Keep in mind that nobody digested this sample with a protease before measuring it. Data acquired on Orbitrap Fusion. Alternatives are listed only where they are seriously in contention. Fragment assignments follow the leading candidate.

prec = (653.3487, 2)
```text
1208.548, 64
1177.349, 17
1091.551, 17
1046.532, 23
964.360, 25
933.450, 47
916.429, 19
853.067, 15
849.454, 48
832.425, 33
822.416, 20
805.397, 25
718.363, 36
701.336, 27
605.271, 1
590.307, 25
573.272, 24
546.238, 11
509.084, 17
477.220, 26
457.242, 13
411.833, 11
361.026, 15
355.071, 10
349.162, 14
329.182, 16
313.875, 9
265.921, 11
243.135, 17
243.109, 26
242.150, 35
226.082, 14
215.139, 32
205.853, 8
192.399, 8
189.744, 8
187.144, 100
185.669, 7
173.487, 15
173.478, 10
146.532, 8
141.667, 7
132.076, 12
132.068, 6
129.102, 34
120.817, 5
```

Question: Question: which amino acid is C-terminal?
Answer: L/I (leucine or isoleucine).

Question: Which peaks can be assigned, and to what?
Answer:
849.454 → y7
1091.551 → y9 +NQ
215.139 → b2 +TL
329.182 → b3 +N
457.242 → b4 +Q
805.397 → b7 +PNH
933.450 → b8 +Q
1046.532 → b9 +L
242.150 → y2-H2O
243.135 → y2-NH3
832.425 → y7-NH3
916.429 → b8-NH3
187.144 → a2
243.109 → internal NQ
349.162 → internal PNH
477.220 → internal QPNH
590.307 → internal PNHQL
718.363 → internal PNHQLQ

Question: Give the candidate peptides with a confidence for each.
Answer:
* TLNQPNHQLQL [very strong]

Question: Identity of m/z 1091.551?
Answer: The peak at m/z 1091.551 belongs to y9, i.e. the last 9 residues (NQPNHQLQL), charge 1+.